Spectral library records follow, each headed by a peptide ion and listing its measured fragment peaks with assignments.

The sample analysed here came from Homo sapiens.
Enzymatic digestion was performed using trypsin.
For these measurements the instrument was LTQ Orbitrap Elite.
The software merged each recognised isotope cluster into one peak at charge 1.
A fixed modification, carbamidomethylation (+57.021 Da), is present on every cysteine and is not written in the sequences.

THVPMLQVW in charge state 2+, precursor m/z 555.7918
BEGIN PEAKS
120.081 <47>
128.967 <11>
132.102 <29>
139.163 <12>
146.061 <13>
157.079 <11>
159.092 <30> "imm. W"
188.071 <100>
205.097 <64> "y1"
239.113 <15> "b2"
244.092 <12>
300.154 <15>
304.168 <30> "y2"
338.182 <32> "b3"
356.072 <11>
356.224 <12>
420.204 <12>
470.244 <24> "int. PMLQ"
533.289 <15>
566.282 <21> "b5"
663.318 <15>
679.362 <24> "b6"
728.333 <16>
756.484 <12>
806.218 <11>
807.423 <55> "b7"
906.485 <21> "b8"
END PEAKS
Chance of being right: 99%